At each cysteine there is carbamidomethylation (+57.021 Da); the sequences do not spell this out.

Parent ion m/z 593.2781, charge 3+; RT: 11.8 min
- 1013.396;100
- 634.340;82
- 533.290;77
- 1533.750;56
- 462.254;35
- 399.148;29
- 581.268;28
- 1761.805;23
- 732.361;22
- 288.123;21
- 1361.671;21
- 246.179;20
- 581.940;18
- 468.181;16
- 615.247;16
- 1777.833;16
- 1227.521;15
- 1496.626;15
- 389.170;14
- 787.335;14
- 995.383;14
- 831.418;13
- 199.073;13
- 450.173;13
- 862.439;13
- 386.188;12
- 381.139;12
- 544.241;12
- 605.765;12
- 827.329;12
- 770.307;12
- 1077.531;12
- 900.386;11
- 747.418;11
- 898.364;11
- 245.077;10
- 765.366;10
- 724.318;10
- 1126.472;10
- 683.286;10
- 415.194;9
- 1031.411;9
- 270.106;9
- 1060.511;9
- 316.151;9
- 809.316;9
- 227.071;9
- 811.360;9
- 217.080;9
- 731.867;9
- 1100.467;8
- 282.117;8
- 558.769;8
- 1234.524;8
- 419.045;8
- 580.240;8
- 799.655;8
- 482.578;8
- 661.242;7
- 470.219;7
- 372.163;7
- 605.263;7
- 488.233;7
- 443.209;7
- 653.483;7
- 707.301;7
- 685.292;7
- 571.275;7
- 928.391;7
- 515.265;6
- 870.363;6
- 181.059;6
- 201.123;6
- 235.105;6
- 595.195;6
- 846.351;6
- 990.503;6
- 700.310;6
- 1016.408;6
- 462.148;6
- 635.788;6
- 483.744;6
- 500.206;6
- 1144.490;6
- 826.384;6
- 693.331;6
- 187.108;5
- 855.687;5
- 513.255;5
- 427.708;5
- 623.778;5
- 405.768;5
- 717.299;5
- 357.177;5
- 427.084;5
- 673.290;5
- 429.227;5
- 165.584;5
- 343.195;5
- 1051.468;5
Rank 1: EDATFHSGADLTATDVK
Confidence: high
Other candidates: none close
Theoretical neutral mass: 1776.8166 Da; Error: -2.3 ppm; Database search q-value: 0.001; Measured neutral mass: 1776.812 Da; Residues the ladder does not order: E1-D2, F5-H6, G8-A9, T14-D15, V16-K17
Peak annotations:
a2 217.080
b2 245.077
y2 246.179
internal HSG 282.117
a3 288.123
internal TDV 316.151
y3-H2O 343.195
internal GADL 357.177
internal FHS 372.163
b4-H2O 399.148
y4 462.254
y5 533.290
y6 634.340
b6-H2O 683.286
b14-H2O++ 700.310
y14++ 731.867
y7 747.418
b7-H2O 770.307
b8-H2O 827.329
y8 862.439
b9-H2O 898.364
y10 990.503
b10-H2O 1013.396
b10 1031.411
y11-NH3 1060.511
y11 1077.531
b11-H2O 1126.472
b11 1144.490
b12-H2O 1227.521
y13 1361.671
y15 1533.750

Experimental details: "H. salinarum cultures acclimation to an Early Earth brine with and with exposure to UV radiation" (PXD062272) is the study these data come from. Derived from Halobacterium salinarum NRC-1. Conditions of this sample: strain: NRC-1; material: cell envelope extract; extract: cell envelope proteins, tryptic digest. The protein sample was treated with trypsin for digestion. The data come from maXis.